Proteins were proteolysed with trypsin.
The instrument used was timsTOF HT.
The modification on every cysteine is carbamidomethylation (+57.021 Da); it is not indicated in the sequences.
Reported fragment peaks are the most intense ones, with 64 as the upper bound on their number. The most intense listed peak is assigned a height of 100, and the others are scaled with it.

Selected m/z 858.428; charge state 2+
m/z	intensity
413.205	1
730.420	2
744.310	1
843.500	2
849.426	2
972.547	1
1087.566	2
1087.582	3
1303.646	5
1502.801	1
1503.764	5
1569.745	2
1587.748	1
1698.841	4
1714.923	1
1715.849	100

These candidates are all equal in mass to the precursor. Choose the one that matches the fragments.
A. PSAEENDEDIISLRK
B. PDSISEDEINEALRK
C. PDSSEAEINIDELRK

Result: B, PDSISEDEINEALRK. The b and y ion matches total 1 for A, 9 for B and 2 for C.

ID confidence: 99%
Fragment ions: 730.420: y6; 843.500: y7; 972.547: y8; 1087.582: y9; 1303.646: y11; 1503.764: y13; 413.205: b4; 744.310: b7; 1569.745: b14; 849.426: parent-H2O²⁺; 1715.849: parent